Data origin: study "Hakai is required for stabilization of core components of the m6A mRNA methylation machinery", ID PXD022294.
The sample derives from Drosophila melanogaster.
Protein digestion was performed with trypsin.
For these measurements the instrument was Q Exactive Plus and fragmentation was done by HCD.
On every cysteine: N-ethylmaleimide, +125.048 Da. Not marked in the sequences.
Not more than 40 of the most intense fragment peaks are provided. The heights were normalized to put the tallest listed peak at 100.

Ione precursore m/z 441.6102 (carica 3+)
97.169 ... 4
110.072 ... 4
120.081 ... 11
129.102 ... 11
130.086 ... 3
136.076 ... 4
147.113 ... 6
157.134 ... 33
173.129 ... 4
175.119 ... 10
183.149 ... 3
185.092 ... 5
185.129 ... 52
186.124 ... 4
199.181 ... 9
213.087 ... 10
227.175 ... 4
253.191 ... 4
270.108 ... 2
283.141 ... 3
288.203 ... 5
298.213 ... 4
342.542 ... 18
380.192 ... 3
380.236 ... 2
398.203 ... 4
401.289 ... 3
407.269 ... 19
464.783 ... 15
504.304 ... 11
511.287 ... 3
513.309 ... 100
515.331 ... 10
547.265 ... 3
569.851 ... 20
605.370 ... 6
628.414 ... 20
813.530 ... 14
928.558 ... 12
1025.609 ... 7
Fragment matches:
  175.119 y(1) +R
  288.203 y(2) +L
  401.289 y(3) +I
  515.331 y(4) +N
  628.414 y(5) +L
  813.530 y(7) +GK
  407.269 y(7)^2+
  928.558 y(8) +D
  464.783 y(8)^2+
  1025.609 y(9) +P
  513.309 y(9)^2+
  342.542 y(9)^3+
  569.851 y(10)^2+ +L
  380.236 y(10)^3+
  605.370 y(11)^2+ +A
  185.129 b(2) +IA
  298.213 b(3) +L
  504.304 y(9)-18^2+
  157.134 a(2)
  185.092 int. PD-28
  186.124 int. GK
  199.181 int. IL-28
  213.087 int. PD
  227.175 int. IL
  270.108 int. PDG
  398.203 int. PDGK
  511.287 int. PDGKL
Top candidate: IALPDGKLNILR (firm)
Modifications: none
Elemental formula: C60H107N17O16
Theoretical neutral mass: 1321.8082 Da
Precursor error: +0.5 ppm
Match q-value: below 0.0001
Protein match: Kinesin-like protein Klp98A (Klp98A, Q9VB25)